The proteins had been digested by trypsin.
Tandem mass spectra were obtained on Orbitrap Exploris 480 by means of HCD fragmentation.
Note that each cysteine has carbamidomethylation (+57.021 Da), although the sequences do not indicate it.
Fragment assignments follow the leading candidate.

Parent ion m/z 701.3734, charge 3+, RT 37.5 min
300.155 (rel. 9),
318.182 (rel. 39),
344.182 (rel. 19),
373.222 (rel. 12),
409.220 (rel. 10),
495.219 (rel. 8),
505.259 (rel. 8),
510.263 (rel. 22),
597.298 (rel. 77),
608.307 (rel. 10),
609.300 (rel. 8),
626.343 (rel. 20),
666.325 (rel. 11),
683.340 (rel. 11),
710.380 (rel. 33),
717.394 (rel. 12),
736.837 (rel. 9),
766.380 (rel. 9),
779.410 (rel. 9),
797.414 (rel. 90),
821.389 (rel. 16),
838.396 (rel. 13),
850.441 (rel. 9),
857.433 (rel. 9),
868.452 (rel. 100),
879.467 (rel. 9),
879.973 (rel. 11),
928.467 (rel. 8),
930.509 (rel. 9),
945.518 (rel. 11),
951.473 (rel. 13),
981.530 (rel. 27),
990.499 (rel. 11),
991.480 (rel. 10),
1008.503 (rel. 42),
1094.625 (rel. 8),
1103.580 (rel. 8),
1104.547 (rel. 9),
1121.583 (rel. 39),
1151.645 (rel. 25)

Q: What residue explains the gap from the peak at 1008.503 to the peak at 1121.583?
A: The residue mass of leucine or isoleucine (L/I) is 113.084, which matches the gap of 113.080.

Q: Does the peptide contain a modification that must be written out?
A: No, nothing to report.

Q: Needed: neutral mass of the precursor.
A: Computed: 2101.098 Da. Method: (m/z − 1.00728) × 3.

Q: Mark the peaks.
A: y3 at 409.220; y4 at 510.263; y5 at 597.298; y6 at 710.380; y7 at 797.414; y8 at 868.452; y9 at 981.530; y10 at 1094.625; y11 at 1151.645; y17^2 at 879.973; y18^2 at 930.509; b3 at 344.182; b8 at 838.396; b9 at 951.473; b10 at 1008.503; b11 at 1121.583; y7-18 at 779.410; y8-18 at 850.441; b10-18 at 990.499; b10-17 at 991.480; b11-18 at 1103.580; b11-17 at 1104.547; internal-PEGPN at 495.219; internal-PEGPNI at 608.307

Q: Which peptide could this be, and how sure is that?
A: IETPEGPNIGLIASLSTYAR
Probability correct: 99%